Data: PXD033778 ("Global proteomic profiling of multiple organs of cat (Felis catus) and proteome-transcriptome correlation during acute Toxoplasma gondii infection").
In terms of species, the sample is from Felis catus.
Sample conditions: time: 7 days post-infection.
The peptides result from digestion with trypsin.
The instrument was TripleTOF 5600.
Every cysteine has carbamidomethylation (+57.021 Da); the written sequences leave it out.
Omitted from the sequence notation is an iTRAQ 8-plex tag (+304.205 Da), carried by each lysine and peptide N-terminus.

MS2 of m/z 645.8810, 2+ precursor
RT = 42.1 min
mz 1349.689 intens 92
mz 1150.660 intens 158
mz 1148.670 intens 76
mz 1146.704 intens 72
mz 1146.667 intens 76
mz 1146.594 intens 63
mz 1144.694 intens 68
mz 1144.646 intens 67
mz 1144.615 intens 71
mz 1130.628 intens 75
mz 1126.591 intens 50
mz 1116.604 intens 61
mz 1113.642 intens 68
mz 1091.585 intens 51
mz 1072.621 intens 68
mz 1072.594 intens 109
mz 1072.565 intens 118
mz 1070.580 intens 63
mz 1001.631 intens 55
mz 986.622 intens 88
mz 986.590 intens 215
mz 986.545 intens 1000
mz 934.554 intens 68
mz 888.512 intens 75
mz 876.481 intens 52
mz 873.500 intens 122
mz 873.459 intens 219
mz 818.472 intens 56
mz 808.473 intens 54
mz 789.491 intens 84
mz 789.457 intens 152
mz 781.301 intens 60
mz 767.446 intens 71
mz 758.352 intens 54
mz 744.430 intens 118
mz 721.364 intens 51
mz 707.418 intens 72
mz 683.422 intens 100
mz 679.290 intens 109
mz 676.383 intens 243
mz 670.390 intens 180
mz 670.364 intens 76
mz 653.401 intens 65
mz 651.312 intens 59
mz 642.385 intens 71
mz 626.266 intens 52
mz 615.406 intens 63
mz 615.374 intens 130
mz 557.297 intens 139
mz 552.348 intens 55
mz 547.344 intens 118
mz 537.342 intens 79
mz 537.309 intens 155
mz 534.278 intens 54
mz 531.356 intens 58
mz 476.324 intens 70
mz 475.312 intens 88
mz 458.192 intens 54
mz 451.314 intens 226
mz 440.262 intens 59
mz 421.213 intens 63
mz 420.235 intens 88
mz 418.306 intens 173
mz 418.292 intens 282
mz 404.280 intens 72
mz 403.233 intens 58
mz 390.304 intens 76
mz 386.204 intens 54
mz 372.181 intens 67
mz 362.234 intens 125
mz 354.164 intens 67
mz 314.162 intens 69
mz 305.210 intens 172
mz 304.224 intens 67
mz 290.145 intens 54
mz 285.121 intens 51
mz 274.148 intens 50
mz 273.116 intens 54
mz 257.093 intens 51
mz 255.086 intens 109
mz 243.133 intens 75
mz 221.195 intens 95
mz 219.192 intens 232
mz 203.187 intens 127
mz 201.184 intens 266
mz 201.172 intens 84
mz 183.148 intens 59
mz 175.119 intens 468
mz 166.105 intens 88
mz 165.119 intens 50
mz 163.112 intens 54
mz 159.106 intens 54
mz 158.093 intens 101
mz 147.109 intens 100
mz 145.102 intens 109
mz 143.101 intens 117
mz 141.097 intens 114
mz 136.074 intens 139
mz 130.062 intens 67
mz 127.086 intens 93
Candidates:
- LEELVLDR: 99%
Modified residues: only the fixed ones
Calculated mass: 1289.7498 Da
Mass error: -1.8 ppm
Matched intensity: 22%
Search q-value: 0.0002
Taxon: Felis catus
Stretches of unproven order: none
Fragment ions:
y1-NH3: 158.093
y1: 175.119
y2-NH3: 273.116
y2: 290.145
tag ion: 305.210
y3-NH3: 386.204
a1: 390.304
y3: 403.233
b1: 418.292
b2: 547.344
y5: 615.374
b3: 676.383
y6: 744.430
b4: 789.457
y7: 873.459
b6: 1001.631